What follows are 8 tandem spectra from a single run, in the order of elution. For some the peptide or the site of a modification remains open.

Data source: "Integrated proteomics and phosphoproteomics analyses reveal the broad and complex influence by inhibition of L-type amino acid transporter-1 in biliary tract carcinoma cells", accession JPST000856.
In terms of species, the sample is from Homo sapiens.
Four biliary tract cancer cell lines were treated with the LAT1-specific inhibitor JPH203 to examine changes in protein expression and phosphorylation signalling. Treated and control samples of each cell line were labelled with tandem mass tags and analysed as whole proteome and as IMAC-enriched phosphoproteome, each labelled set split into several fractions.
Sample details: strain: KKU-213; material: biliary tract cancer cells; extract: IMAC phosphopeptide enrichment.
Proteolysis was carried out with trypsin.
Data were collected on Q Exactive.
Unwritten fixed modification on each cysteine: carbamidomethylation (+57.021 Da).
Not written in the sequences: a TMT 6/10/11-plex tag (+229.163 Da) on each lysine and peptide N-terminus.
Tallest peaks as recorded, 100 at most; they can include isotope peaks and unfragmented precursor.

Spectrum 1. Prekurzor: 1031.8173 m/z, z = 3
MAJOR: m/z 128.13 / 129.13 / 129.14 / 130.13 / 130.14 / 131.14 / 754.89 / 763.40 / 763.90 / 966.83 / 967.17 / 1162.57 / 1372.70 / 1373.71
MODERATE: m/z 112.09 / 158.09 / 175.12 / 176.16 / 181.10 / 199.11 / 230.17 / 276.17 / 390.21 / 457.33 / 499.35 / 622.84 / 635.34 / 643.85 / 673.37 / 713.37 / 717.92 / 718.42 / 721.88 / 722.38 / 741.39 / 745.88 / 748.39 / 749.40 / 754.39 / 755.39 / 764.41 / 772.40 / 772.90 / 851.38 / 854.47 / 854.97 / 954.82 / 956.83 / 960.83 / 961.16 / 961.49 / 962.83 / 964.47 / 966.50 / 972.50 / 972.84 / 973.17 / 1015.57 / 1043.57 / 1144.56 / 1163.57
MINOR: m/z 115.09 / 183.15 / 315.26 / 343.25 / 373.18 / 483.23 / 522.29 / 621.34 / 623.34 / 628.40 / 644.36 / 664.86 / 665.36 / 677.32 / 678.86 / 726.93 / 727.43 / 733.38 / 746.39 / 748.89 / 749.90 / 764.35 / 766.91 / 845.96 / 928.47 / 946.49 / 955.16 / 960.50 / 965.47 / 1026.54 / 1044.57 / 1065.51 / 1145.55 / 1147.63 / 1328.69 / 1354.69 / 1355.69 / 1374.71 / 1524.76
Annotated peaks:
y1 +R	175.12
y2 +T	276.17
y3 +N	390.21
y6 +SAE	677.32
y7 +S	764.35
y8 +S	851.38
y9 +I	964.47
y10 +T	1065.51
y11 +P	1162.57
y13 +PL	1372.70
b1 +L	343.25
b2 +R	499.35
b3 +E	628.40
b7	1043.57
b7^2	522.29
b9^2 +SR	643.85
y1-NH3	158.09
y3-NH3	373.18
y11-H2O	1144.56
y13-H2O	1354.69
y13-NH3	1355.69
b7-NH3	1026.54
b9-NH3^2	635.34
b10-NH3^2	678.86
b11-H3PO4^2	721.88
a1	315.26
a7	1015.57
Imm-R-NH3	112.09
intact tag	230.17
reporter ion	128.13
reporter ion	129.13
reporter ion	129.14
reporter ion	130.13
reporter ion	130.14
reporter ion	131.14
b9^2 iso1	644.36
b11-H3PO4^2 iso1	722.38
y9 iso1	965.47
b7 iso1	1044.57
y11-H2O iso1	1145.55
y11 iso1	1163.57
y13 iso1	1373.71
y13 iso2	1374.71
Call: LREQGTESRSS(ph)T(ph)PLPTISSSAENTR
Assignment confidence: 85%
Alternative assignments: LREQGTESRS(ph)ST(ph)PLPTISSSAENTR 15%
Too few site-determining ions to place the modification firmly.
Elemental formula: C117[13C]4H208N37[15N]O52P2 | Calculated mass: 3092.4380 Da | Error: -2.5 ppm | Intensity explained: 48%

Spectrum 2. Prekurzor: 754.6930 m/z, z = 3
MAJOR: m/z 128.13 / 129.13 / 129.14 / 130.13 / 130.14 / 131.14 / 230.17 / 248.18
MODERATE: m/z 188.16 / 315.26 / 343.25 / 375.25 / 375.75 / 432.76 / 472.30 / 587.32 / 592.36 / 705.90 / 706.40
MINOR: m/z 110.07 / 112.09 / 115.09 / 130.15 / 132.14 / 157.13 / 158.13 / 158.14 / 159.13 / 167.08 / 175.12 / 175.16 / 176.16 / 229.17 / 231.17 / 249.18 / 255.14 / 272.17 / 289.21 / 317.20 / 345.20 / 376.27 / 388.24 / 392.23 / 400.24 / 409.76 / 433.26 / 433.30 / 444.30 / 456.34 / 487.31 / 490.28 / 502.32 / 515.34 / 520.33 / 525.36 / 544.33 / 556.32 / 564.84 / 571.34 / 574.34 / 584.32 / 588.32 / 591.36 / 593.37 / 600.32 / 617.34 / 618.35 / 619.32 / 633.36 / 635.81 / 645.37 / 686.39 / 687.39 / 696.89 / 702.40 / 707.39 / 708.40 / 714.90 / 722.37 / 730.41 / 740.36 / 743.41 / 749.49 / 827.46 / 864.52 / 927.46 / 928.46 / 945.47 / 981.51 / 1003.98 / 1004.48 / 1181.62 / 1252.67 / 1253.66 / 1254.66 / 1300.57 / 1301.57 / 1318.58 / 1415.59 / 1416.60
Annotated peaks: no ion series assigned
Call: no peptide assigned

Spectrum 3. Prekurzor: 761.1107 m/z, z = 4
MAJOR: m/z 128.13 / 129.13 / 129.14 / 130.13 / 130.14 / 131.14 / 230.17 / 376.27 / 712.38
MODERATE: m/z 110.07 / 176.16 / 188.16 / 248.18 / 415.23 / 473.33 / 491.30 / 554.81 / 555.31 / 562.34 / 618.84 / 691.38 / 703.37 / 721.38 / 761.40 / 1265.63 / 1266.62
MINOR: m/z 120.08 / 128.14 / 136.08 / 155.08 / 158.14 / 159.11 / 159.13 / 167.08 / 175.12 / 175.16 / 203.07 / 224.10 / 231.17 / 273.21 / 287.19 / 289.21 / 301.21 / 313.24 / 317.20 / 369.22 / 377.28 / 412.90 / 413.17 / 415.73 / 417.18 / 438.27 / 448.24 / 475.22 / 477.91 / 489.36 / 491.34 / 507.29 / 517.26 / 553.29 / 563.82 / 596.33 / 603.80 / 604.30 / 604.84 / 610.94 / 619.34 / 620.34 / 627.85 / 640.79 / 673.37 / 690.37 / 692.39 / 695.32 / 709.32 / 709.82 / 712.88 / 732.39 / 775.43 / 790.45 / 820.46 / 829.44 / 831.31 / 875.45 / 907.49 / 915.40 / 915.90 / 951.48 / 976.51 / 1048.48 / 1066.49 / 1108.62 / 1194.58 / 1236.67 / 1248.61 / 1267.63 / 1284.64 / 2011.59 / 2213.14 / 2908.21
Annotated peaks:
y1 +K	376.27
y2 +D	491.30
y3 +A	562.34
y4 +E	691.38
y5 +V	790.45
y9	1194.58
b1 +A	301.21
b2 +H	438.27
b6^2	603.80
b8^3 +QP	477.91
y4-H2O	673.37
b3-H3PO4	507.29
b6-H3PO4	1108.62
b6-H3PO4^2	554.81
b7-H3PO4	1236.67
b7-H3PO4^2	618.84
b12-H3PO4^2	875.45
a1	273.21
int(PFGD)	417.18
Imm-H	110.07
Imm-F	120.08
intact tag	230.17
reporter ion	128.13
reporter ion	128.14
reporter ion	129.13
reporter ion	129.14
reporter ion	130.13
reporter ion	130.14
reporter ion	131.14
intact tag iso1	231.17
y1 iso1	377.28
b6-H3PO4^2 iso1	555.31
b6^2 iso1	604.30
b7-H3PO4^2 iso1	619.34
y4 iso1	692.39
Call: AHS(ph)EKDQPPFGDSDDSVEADK
Assignment confidence: 99%
Elemental formula: C118[13C]12H201N29[15N]3O49P | Calculated mass: 3040.4271 Da | Error: -4.4 ppm | Intensity explained: 62%

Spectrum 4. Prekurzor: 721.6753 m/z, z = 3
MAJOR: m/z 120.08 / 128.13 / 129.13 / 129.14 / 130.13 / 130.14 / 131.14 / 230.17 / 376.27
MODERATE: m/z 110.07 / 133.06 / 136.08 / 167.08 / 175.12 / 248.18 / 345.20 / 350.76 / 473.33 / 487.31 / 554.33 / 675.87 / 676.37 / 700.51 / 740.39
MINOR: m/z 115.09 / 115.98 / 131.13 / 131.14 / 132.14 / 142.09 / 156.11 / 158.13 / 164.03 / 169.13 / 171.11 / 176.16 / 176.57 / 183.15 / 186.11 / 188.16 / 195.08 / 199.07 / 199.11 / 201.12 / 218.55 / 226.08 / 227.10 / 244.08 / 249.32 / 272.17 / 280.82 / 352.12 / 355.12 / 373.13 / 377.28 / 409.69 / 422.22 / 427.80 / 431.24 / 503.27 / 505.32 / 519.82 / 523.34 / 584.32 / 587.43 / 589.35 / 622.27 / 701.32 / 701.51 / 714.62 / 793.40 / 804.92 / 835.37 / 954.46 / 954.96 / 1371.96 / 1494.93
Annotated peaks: no ion series assigned
Call: unassigned

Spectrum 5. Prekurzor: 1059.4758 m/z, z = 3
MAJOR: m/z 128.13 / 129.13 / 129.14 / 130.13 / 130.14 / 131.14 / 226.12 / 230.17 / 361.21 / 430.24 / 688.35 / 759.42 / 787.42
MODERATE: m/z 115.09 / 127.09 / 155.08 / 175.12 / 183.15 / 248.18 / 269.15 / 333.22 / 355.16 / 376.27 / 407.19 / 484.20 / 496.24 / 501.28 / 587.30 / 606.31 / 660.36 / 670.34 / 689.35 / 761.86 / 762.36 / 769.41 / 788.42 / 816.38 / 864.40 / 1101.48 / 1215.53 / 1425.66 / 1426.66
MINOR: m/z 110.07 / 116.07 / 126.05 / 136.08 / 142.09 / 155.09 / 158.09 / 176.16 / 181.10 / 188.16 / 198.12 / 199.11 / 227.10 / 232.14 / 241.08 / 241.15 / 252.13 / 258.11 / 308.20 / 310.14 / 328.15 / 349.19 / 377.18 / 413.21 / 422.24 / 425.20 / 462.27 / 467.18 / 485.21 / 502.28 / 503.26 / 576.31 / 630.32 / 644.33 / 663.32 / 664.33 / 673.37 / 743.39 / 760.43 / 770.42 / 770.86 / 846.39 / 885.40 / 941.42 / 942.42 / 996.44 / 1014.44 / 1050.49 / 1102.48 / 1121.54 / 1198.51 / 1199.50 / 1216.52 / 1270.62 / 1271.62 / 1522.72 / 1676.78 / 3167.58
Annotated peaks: no ion series assigned
Call: unidentified

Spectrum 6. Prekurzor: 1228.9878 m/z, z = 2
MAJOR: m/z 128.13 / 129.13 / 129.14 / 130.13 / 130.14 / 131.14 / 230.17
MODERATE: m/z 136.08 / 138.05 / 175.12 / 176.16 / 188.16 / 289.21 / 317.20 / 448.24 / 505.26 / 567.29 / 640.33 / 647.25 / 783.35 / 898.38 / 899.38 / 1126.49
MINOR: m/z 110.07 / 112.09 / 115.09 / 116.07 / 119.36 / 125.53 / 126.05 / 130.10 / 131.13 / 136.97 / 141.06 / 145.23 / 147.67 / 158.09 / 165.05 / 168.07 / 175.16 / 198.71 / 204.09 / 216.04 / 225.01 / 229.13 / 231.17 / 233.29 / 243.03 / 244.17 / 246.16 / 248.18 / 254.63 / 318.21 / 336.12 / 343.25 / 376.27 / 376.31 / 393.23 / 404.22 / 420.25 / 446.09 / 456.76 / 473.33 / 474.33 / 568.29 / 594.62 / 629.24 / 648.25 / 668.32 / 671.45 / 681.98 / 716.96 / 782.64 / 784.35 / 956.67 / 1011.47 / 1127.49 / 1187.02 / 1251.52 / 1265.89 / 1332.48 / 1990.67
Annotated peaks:
y1 +R	175.12
y2 +A	246.16
y4 +GT	404.22
y5 +Y	567.29
b1 +S	317.20
b2 +M	448.24
b3 +G	505.26
b4 +Y	668.32
b5 +D	783.35
b6 +D	898.38
b7 +L	1011.47
b8 +D	1126.49
y1-NH3	158.09
y2-NH3	229.13
a1	289.21
a2	420.25
a4	640.33
int(GYD)	336.12
Imm-R-NH3	112.09
Imm-Y	136.08
Imm-Y(ph)	216.04
intact tag	230.17
reporter ion	128.13
reporter ion	129.13
reporter ion	129.14
reporter ion	130.13
reporter ion	130.14
reporter ion	131.13
reporter ion	131.14
intact tag iso1	231.17
b1 iso1	318.21
y5 iso1	568.29
b5 iso1	784.35
b6 iso1	899.38
b8 iso1	1127.49
Call: SMGYDDLDY(ph)GMMSDYGTAR
Assignment confidence: 70%
Alternative assignments: SMGYDDLDYGMMSDY(ph)GTAR 15%; SMGYDDLDYGMMS(ph)DYGTAR 15%
Too few site-determining ions to place the modification firmly.

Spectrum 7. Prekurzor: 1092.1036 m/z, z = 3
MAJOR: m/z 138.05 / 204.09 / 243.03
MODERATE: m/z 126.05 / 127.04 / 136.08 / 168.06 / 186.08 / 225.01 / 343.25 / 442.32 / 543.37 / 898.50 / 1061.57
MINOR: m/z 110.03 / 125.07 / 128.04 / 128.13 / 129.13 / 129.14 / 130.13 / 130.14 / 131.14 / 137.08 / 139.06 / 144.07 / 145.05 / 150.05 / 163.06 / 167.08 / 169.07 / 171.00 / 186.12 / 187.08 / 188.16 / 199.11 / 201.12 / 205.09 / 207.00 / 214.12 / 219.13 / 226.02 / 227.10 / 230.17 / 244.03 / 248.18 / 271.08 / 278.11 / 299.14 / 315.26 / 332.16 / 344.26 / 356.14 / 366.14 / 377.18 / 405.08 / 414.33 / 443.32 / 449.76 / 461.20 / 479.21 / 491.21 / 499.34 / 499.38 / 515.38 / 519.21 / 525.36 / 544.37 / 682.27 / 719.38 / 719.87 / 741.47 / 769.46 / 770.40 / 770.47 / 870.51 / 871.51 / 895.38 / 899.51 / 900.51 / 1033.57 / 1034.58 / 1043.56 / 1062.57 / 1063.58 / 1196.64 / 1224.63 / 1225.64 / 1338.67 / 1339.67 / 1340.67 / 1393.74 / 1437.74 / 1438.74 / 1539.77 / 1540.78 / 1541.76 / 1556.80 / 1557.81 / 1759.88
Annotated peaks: no ion series assigned
Call: unknown

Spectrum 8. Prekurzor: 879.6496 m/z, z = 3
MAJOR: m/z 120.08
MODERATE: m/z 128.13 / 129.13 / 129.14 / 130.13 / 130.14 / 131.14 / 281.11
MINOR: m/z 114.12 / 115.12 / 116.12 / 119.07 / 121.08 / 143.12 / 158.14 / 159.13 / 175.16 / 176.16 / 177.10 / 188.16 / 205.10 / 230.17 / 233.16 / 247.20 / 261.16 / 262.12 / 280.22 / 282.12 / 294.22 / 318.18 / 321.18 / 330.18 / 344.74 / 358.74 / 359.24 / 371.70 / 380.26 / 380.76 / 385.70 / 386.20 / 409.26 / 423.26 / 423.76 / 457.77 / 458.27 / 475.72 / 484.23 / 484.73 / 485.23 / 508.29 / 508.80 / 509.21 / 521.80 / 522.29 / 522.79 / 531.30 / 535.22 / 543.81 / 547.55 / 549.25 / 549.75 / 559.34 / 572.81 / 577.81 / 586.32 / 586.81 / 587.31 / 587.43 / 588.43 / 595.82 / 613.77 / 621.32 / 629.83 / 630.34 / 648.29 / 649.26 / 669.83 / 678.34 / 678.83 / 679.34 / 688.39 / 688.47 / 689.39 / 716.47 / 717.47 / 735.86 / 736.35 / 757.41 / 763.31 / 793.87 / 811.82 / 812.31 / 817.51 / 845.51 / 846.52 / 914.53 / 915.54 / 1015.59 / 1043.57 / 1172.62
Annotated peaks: no ion series assigned
Call: no confident match